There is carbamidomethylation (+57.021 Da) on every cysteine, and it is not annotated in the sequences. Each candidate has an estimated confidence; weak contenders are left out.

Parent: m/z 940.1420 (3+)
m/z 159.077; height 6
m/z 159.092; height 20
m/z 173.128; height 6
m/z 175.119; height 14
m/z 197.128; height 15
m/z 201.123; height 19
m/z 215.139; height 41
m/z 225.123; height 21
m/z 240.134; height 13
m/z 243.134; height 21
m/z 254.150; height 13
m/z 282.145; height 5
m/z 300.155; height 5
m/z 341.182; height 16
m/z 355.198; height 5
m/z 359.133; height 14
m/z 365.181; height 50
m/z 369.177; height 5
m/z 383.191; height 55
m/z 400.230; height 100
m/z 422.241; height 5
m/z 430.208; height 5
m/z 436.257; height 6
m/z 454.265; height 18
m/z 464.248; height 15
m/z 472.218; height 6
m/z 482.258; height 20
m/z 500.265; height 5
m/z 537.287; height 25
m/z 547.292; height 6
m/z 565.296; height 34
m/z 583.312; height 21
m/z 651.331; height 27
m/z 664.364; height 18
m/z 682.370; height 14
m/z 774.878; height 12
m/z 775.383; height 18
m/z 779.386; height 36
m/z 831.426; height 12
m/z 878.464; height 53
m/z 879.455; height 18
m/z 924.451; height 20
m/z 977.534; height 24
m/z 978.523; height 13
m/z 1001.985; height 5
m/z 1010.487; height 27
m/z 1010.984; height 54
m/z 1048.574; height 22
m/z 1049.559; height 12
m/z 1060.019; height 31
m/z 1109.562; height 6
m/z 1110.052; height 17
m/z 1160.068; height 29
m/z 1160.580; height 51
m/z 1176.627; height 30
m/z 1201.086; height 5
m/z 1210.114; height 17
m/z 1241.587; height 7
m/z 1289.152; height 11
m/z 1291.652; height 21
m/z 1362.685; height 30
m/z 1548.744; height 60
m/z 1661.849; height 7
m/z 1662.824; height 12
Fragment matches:
- internal-GT, 159.077
- immonium W, 159.092
- internal-TV-CO, 173.128
- y1, 175.119
- internal-TV, 201.123
- a2, 215.139
- b2-H2O, 225.123
- b2, 243.134
- b3-H2O, 282.145
- b3, 300.155
- internal-GDW, 359.133
- b4-H2O, 383.191
- y4, 400.230
- internal-GDWL, 472.218
- b5-H2O, 482.258
- b5, 500.265
- y5, 537.287
- b6-H2O, 583.312
- y6, 651.331
- b7-H2O, 682.370
- y15++, 774.878
- y15++ M+1, 775.383
- y7, 779.386
- y16++, 831.426
- y8, 878.464
- y17++, 924.451
- y9, 977.534
- y19-NH3++, 1001.985
- y19++, 1010.487
- y19++ M+1, 1010.984
- y10, 1048.574
- y20++, 1060.019
- y21++, 1109.562
- y22++, 1160.068
- y22++ M+1, 1160.580
- y11, 1176.627
- b23-H2O++, 1201.086
- b23++, 1210.114
- y12, 1291.652
- y13, 1362.685
- y15, 1548.744
- y16, 1661.849
Peptide: ELGTVTVVGDWLGEADQAVVQNHPGAR 99%
Chemical formula: C122H192N36O41
Precursor error: -0.1 ppm
Intensity explained: 77%
Cleavages seen: 20 of 26
Protein's organism: Pseudomonas aeruginosa

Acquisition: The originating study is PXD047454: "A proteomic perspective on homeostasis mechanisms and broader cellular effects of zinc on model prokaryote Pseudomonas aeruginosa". The analysed material came from Pseudomonas aeruginosa PAO1. Recorded for this sample: material: cells; medium: M9 minimal medium; time: 16 h (mid-log phase). Proteins were subjected to digestion with trypsin. Measurements were performed with Q Exactive as the instrument.